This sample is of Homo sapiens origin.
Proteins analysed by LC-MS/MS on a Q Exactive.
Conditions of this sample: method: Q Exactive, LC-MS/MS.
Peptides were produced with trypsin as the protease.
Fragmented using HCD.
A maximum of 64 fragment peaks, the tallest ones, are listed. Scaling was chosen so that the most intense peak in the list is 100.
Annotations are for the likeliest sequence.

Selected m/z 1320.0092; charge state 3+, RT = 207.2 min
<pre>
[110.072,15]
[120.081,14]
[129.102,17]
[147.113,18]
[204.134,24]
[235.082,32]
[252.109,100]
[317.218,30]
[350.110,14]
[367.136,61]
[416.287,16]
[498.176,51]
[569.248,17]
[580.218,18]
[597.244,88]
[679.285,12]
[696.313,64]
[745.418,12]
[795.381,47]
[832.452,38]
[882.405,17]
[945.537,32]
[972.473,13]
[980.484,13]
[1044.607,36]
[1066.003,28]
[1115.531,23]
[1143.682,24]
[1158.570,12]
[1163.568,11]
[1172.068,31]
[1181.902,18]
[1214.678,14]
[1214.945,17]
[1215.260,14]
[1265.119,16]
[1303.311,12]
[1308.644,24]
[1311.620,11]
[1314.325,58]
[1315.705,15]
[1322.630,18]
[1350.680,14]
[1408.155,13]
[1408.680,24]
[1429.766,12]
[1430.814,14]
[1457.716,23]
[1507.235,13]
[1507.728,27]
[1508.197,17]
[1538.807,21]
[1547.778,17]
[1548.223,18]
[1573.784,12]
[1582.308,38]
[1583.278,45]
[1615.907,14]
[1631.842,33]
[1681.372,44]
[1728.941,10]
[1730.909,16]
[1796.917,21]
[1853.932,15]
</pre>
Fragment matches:
ion	m/z
y1	147.113
y2	204.134
y3	317.218
y4	416.287
y8	745.418
y9	832.452
y10	945.537
y11	1044.607
y12	1143.682
y16	1615.907
y17	1728.941
y29 2+	1538.807
y30 2+	1582.308
y31 2+	1631.842
y32 2+	1681.372
y33 2+	1730.909
y35 2+	1853.932
b2	252.109
b3	367.136
b4	498.176
b5	597.244
b6	696.313
b7	795.381
b8	882.405
b19 2+	1066.003
b20 2+	1115.531
b21 2+	1172.068
b22 2+	1265.119
b25 2+	1408.155
b26 2+	1457.716
b27 2+	1507.235
y1-H2O	129.102
y30-NH3 2+	1573.784
b2-NH3	235.082
b3-NH3	350.110
b5-NH3	580.218
b6-NH3	679.285
b21-NH3 2+	1163.568
a5	569.248
p-NH3 3+	1314.325
imm. H	110.072
b27 2+ M+1	1507.728
Candidates:
1) NHDMVVVSPILERDSEHGDVLWNTAVVISNSGAVLGK (0.99)
Chemical formula: C172H277N49O56S
Error: +0.1 ppm
Matched intensity: 77%
Protein match: Beta-ureidopropionase (UPB1, Q9UBR1)
Taxon: Homo sapiens
Residues the ladder does not order: N1-H2, P9-D19, N23-A25, N30-A33